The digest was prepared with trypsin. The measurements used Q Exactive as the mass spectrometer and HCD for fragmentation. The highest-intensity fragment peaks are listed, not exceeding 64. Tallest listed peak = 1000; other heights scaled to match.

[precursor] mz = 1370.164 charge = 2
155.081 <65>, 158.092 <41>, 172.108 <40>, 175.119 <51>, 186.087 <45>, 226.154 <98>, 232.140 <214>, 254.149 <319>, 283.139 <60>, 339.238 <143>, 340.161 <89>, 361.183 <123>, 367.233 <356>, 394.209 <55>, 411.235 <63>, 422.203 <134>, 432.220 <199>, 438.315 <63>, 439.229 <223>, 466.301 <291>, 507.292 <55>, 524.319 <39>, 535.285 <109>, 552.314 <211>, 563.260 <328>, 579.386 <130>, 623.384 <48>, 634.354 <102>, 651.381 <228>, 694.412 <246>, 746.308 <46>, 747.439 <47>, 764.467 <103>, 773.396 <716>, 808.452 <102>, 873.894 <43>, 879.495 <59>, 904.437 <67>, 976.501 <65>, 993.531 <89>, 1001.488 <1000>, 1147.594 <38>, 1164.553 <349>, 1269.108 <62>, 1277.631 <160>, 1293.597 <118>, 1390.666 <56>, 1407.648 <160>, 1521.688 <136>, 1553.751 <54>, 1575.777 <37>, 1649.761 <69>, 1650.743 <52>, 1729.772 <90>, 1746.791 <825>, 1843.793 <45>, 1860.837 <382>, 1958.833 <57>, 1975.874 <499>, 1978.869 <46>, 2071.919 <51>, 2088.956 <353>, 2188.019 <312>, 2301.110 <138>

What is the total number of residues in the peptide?
It contains 25 residues.

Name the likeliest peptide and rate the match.
NAPGVIVIDNPQNNEYPMPIMAEGR - confident, 99%

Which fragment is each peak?
155.081 (internal PG); 158.092 (a2); 175.119 (y1); 186.087 (b2); 232.140 (y2); 254.149 (internal PGV); 283.139 (b3); 340.161 (b4); 361.183 (y3); 367.233 (internal PGVI); 411.235 (a5); 422.203 (b5-NH3); 432.220 (y4); 439.229 (b5); 466.301 (internal PGVIV); 524.319 (a6); 535.285 (b6-NH3); 552.314 (b6); 563.260 (y5); 579.386 (internal PGVIVI); 623.384 (a7); 634.354 (b7-NH3); 651.381 (b7); 746.308 (internal PQNNEY); 747.439 (b8-NH3); 764.467 (b8); 773.396 (y7); 873.894 (y15^2); 879.495 (b9); 904.437 (y8); 976.501 (b10-NH3); 993.531 (b10); 1001.488 (y9); 1164.553 (y10); 1269.108 (y23-NH3^2); 1277.631 (y23^2); 1293.597 (y11); 1407.648 (y12); 1521.688 (y13); 1575.777 (b15); 1729.772 (y15-NH3); 1746.791 (y15); 1843.793 (y16-NH3); 1860.837 (y16); 1958.833 (y17-NH3); 1975.874 (y17); 2071.919 (y18-NH3); 2088.956 (y18); 2188.019 (y19); 2301.110 (y20)

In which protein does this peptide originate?
Aspartate-semialdehyde dehydrogenase (asd, O67716), residues 268 to 292.

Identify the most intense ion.
m/z 1001.488 is assigned as y9, that is, the last 9 residues (PMPIMAEGR), charge 1+.

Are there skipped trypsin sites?
No.